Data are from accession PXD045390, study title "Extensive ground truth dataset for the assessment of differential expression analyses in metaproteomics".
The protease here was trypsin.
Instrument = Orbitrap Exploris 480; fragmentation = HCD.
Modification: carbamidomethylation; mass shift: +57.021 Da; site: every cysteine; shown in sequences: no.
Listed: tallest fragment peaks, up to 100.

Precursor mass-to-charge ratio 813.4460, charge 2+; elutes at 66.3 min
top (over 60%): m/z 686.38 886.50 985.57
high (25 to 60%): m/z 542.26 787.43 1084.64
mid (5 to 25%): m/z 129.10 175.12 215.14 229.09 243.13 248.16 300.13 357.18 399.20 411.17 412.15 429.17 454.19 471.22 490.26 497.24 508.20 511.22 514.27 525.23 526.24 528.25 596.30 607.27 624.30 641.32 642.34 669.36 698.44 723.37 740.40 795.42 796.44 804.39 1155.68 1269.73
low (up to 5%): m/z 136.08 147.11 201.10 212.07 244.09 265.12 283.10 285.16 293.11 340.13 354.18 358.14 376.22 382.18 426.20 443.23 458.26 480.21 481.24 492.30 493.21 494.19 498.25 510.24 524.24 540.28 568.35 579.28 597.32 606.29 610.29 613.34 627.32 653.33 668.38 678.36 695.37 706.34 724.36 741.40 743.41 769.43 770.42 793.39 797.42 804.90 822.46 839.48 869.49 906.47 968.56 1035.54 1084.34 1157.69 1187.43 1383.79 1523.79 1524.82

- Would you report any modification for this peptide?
  No, there is none to report.

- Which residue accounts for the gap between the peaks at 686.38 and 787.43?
  The gap equals 101.05 and corresponds to threonine (T), which has a residue mass of 101.05.

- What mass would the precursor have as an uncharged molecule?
  Evaluating 2 × (m/z − 1.00728) gives 1624.877 Da.

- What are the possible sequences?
  LENNAVVVTPVNQTK
P(correct): 99%

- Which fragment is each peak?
  y1 (147.11); y2 (248.16); y3 (376.22); y4 (490.26); y6 (686.38); y7 (787.43); y8 (886.50); y9 (985.57); y10 (1084.64); y11 (1155.68); y12 (1269.73); b2 (243.13); b3 (357.18); b4 (471.22); b5 (542.26); b6 (641.32); b7 (740.40); b8 (839.48); y1-H2O (129.10); y6-H2O (668.38); y6-NH3 (669.36); y7-H2O (769.43); y7-NH3 (770.42); b4-NH3 (454.19); b5-H2O (524.24); b5-NH3 (525.23); b6-NH3 (624.30); b7-NH3 (723.37); a2 (215.14); a4 (443.23); a5 (514.27); NN-CO internal (201.10); NN internal (229.09); EN internal (244.09); NAV internal (285.16); NNA internal (300.13); ENN-H2O internal (340.13); ENN internal (358.14); NNAV internal (399.20); ENNA internal (429.17)

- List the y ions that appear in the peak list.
  y1, y2, y3, y4, y6, y7, y8, y9, y10, y11 and y12.